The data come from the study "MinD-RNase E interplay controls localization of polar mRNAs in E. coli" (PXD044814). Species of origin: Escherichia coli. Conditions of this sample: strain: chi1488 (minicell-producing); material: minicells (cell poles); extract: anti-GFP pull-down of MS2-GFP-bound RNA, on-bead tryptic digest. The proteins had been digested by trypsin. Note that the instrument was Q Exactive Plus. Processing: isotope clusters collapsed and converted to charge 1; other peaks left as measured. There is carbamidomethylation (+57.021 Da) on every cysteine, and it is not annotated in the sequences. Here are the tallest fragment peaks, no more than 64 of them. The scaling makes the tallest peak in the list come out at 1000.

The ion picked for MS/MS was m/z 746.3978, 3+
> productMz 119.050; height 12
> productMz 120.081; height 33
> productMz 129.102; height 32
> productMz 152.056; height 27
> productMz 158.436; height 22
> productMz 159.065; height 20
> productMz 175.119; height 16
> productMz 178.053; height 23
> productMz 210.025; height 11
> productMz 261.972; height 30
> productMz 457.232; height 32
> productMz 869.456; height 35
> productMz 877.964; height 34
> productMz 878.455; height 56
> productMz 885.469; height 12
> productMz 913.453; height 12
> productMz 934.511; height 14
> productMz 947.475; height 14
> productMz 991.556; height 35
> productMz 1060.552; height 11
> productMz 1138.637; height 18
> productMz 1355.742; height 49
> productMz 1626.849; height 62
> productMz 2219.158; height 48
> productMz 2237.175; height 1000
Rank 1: NRGLAQGTDVSFGSFGLKAVGR
Estimated confidence: 60%
Alternatives: none
Precursor neutral mass: 2236.172 Da
Explained peaks:
mz,ion
175.12,y(1) +R
991.56,y(10)
1138.64,y(11) +F
913.45,b(9)
457.23,b(9)²⁺
2237.18,parent
120.08,imm(F)